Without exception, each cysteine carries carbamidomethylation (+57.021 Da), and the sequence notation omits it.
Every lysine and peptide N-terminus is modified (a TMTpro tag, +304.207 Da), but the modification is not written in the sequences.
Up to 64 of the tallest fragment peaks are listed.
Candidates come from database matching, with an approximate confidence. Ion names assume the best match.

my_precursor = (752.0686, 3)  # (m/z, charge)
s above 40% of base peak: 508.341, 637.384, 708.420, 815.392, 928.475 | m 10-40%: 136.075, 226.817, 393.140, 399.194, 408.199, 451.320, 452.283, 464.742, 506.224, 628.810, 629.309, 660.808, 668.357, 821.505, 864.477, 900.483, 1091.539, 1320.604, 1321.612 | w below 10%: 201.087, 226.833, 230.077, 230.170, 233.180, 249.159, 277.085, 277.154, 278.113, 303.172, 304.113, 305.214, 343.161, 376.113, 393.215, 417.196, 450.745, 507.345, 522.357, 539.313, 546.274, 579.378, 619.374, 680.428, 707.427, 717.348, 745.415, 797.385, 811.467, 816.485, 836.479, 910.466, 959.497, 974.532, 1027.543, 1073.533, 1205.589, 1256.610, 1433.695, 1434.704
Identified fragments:
immonium Y	136.075
internal AE	201.087
internal ND	230.077
internal IY-CO	249.159
internal EM[Oxidation]	277.085
internal IY	277.154
internal YN	278.113
intact tag	305.214
internal NDL	343.161
internal YND	393.140
y1	451.320
b1	452.283
internal IYND	506.224
y2	508.341
b2	539.313
y3-H2O	619.374
y3	637.384
b3	668.357
y4	708.420
b4-H2O	797.385
b4	815.392
y5	821.505
b5-CH4SO	864.477
a5	900.483
b5-H2O	910.466
b5	928.475
b6-CH4SO	1027.543
b6-H2O	1073.533
b6	1091.539
b7	1205.589
b8-CH4SO	1256.610
b8	1320.604
b8 M+1	1321.612
b9	1433.695
b9 M+1	1434.704
Peptide: FSEM[Oxidation]IYNDLIAEGK, probability 99%
Modifications: oxidation on M4
Molecular formula: C89[13C]14H162N18[15N]4O31S
Mass error: -0.4 ppm
Protein: Outer membrane protein assembly factor BamA (Bd1493, Q6MMX9)
Species: Bdellovibrio bacteriovorus
Measured neutral mass: 2253.184 Da
Order not fixed by the main ion series: none

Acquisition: The sample originates from Bdellovibrio bacteriovorus HD100. Conditions of this sample: strain: HD100 and K-12 MG1655; material: cell pellet; genotype: wild type; medium: Ca/HEPES buffer. Proteins were cut into peptides with trypsin. Instrument: Orbitrap Fusion Lumos.